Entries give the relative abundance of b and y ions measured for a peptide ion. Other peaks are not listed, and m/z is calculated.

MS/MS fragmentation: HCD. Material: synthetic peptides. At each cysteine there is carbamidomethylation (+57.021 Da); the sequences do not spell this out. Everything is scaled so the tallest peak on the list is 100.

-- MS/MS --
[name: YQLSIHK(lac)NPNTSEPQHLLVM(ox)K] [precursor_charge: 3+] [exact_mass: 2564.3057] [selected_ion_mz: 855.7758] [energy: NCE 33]
Masse 147.113 Int. 37 [y1]
Masse 292.129 Int. 100 [b2]
Masse 294.148 Int. 31 [y2]
Masse 393.217 Int. 15 [y3]
Masse 405.213 Int. 18 [b3]
Masse 491.281 Int. 31 [y8²⁺]
Masse 492.245 Int. 10 [b4]
Masse 506.301 Int. 20 [y4]
Masse 742.388 Int. 10 [b6]
Masse 756.444 Int. 17 [y6]
Masse 812.412 Int. 32 [y14²⁺]
Masse 942.504 Int. 16 [b7]
Masse 981.555 Int. 40 [y8]
Masse 1056.547 Int. 46 [b8]
Masse 1081.057 Int. 9 [y18²⁺]
Masse 1136.590 Int. 12 [b19²⁺]
Masse 1137.599 Int. 20 [y19²⁺]
Masse 1197.630 Int. 16 [y10]
Masse 1509.773 Int. 9 [y13]
Masse 1584.765 Int. 12 [b13]

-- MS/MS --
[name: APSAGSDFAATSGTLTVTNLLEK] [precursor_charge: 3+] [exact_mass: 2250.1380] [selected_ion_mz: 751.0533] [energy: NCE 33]
Masse 147.113 Int. 20 [y1]
Masse 169.097 Int. 14 [b2]
Masse 256.129 Int. 14 [b3]
Masse 276.155 Int. 14 [y2]
Masse 327.166 Int. 9 [b4]
Masse 384.188 Int. 4 [b5]
Masse 389.239 Int. 19 [y3]
Masse 459.269 Int. 3 [y8²⁺]
Masse 471.220 Int. 4 [b6]
Masse 502.324 Int. 12 [y4]
Masse 586.247 Int. 11 [b7]
Masse 616.366 Int. 22 [y5]
Masse 717.414 Int. 70 [y6]
Masse 733.315 Int. 28 [b8]
Masse 804.352 Int. 46 [b9]
Masse 816.483 Int. 49 [y7]
Masse 875.389 Int. 39 [b10]
Masse 917.530 Int. 100 [y8]
Masse 976.437 Int. 12 [b11]
Masse 1030.614 Int. 27 [y9]
Masse 1120.491 Int. 4 [b13]
Masse 1131.662 Int. 10 [y10]
Masse 1188.683 Int. 14 [y11]
Masse 1275.715 Int. 9 [y12]

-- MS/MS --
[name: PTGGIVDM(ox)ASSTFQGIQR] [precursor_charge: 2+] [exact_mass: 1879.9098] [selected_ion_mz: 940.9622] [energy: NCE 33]
Masse 175.119 Int. 39 [y1]
Masse 199.108 Int. 29 [b2]
Masse 256.129 Int. 16 [b3]
Masse 303.178 Int. 16 [y2]
Masse 313.151 Int. 100 [b4]
Masse 416.262 Int. 5 [y3]
Masse 426.235 Int. 94 [b5]
Masse 473.283 Int. 46 [y4]
Masse 525.303 Int. 31 [b6]
Masse 601.342 Int. 26 [y5]
Masse 640.330 Int. 23 [b7]
Masse 748.410 Int. 23 [y6]
Masse 849.458 Int. 30 [y7]
Masse 936.490 Int. 46 [y8]
Masse 1023.522 Int. 88 [y9]
Masse 1094.559 Int. 87 [y10]
Masse 1241.594 Int. 35 [y11]
Masse 1356.621 Int. 51 [y12]
Masse 1455.690 Int. 30 [y13]
Masse 1682.817 Int. 7 [y16]

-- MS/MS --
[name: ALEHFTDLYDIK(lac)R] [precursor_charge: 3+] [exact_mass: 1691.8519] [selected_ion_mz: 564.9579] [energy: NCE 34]
Masse 175.119 Int. 19 [y1]
Masse 185.128 Int. 3 [b2]
Masse 188.121 Int. 1 [y2²⁺]
Masse 244.663 Int. 4 [y3²⁺]
Masse 302.177 Int. 1 [y4²⁺]
Masse 314.171 Int. 1 [b3]
Masse 375.235 Int. 25 [y2]
Masse 383.708 Int. 3 [y5²⁺]
Masse 407.690 Int. 2 [b7²⁺]
Masse 451.230 Int. 12 [b4]
Masse 488.319 Int. 47 [y3]
Masse 598.298 Int. 11 [b5]
Masse 603.346 Int. 100 [y4]
Masse 690.351 Int. 1 [y10²⁺]
Masse 699.346 Int. 4 [b6]
Masse 754.873 Int. 1 [y11²⁺]
Masse 766.409 Int. 45 [y5]
Masse 814.373 Int. 56 [b7]
Masse 879.493 Int. 3 [y6]
Masse 927.457 Int. 25 [b8]
Masse 994.520 Int. 2 [y7]
Masse 1090.520 Int. 1 [b9]
Masse 1095.568 Int. 1 [y8]
Masse 1205.547 Int. 3 [b10]
Masse 1242.636 Int. 2 [y9]

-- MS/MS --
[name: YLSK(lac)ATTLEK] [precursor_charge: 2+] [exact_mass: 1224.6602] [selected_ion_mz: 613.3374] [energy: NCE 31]
Masse 147.113 Int. 31 [y1]
Masse 276.155 Int. 17 [y2]
Masse 277.155 Int. 36 [b2]
Masse 296.171 Int. 1 [y5²⁺]
Masse 364.187 Int. 5 [b3]
Masse 389.239 Int. 11 [y3]
Masse 431.748 Int. 4 [y7²⁺]
Masse 475.264 Int. 8 [y8²⁺]
Masse 475.763 Int. 2 [b8²⁺]
Masse 490.287 Int. 16 [y4]
Masse 531.806 Int. 4 [y9²⁺]
Masse 564.303 Int. 4 [b4]
Masse 591.335 Int. 24 [y5]
Masse 635.340 Int. 1 [b5]
Masse 662.372 Int. 46 [y6]
Masse 862.488 Int. 13 [y7]
Masse 949.520 Int. 100 [y8]
Masse 950.519 Int. 45 [b8]
Masse 1062.604 Int. 8 [y9]

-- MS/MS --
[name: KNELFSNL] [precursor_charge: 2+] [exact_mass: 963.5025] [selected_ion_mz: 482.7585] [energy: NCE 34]
Masse 132.102 Int. 48 [y1]
Masse 243.145 Int. 31 [b2]
Masse 246.145 Int. 27 [y2]
Masse 333.177 Int. 8 [y3]
Masse 372.188 Int. 34 [b3]
Masse 417.211 Int. 8 [b7²⁺]
Masse 485.272 Int. 100 [b4]
Masse 632.340 Int. 64 [b5]
Masse 719.372 Int. 20 [b6]
Masse 833.415 Int. 25 [b7]

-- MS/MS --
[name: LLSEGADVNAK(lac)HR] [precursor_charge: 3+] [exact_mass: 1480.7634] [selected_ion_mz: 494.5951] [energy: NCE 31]
Masse 156.593 Int. 1 [y2²⁺]
Masse 175.119 Int. 39 [y1]
Masse 227.175 Int. 23 [b2]
Masse 256.651 Int. 3 [y3²⁺]
Masse 292.169 Int. 1 [y4²⁺]
Masse 312.178 Int. 24 [y2]
Masse 314.207 Int. 100 [b3]
Masse 349.191 Int. 12 [y5²⁺]
Masse 398.725 Int. 5 [y6²⁺]
Masse 443.250 Int. 3 [b4]
Masse 456.238 Int. 11 [y7²⁺]
Masse 491.757 Int. 12 [y8²⁺]
Masse 500.271 Int. 3 [b5]
Masse 512.294 Int. 8 [y3]
Masse 520.268 Int. 40 [y9²⁺]
Masse 571.309 Int. 1 [b6]
Masse 583.331 Int. 11 [y4]
Masse 584.789 Int. 3 [y10²⁺]
Masse 628.305 Int. 37 [y11²⁺]
Masse 684.847 Int. 13 [y12²⁺]
Masse 697.374 Int. 39 [y5]
Masse 796.442 Int. 13 [y6]
Masse 911.469 Int. 14 [y7]
Masse 982.506 Int. 5 [y8]
Masse 1039.528 Int. 11 [y9]